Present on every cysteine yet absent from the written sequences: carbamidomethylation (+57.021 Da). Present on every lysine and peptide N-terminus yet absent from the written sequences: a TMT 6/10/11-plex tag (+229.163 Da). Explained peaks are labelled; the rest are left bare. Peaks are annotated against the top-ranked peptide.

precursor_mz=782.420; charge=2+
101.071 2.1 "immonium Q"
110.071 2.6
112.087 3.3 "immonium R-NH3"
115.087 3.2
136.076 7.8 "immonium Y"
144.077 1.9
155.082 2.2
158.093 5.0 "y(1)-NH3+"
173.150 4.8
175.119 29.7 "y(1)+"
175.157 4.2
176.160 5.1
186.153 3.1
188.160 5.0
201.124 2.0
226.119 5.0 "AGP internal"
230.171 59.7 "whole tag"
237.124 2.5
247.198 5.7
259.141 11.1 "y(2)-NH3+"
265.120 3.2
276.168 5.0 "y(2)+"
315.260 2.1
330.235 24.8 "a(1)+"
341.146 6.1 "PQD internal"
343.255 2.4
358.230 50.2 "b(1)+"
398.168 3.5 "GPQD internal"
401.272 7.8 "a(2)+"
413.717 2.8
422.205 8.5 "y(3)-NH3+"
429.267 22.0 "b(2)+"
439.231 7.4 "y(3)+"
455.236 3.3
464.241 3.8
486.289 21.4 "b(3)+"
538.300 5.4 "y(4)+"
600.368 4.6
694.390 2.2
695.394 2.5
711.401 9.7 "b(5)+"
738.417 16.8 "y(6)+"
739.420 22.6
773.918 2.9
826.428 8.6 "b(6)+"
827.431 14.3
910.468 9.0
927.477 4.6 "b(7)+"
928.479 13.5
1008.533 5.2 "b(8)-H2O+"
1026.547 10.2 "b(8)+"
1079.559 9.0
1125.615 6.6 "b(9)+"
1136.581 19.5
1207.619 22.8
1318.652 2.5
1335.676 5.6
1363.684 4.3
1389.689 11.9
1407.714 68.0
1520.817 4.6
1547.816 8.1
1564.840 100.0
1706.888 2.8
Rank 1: QAGPQDTVVYTR
Confidence in the match: 99%
Competing matches: none
Modifications: only the fixed ones
Molecular formula: C65[13C]4H111N18[15N]O22
Theoretical neutral mass: 1562.8256 Da
Intensity explained: 47%
Bonds covered: 10 of 11
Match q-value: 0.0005
Protein match: Sciellin (SCEL, O95171)

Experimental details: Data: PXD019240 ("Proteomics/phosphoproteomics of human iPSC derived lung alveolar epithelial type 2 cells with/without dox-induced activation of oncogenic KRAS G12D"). Taxonomy: Homo sapiens. Experimental condition: strain: iPSC line with NKX2-1 GFP and SFTPC tdTomato reporters; material: iPSC-derived alveolar epithelial type 2 cells; genotype: doxycycline-inducible KRAS G12D in AAVS1; extract: whole proteome; tmt mix: doxycycline vs vehicle. Proteolysis was carried out with trypsin. Measured on Q Exactive HF-X. The software merged each recognised isotope cluster into one peak at charge 1.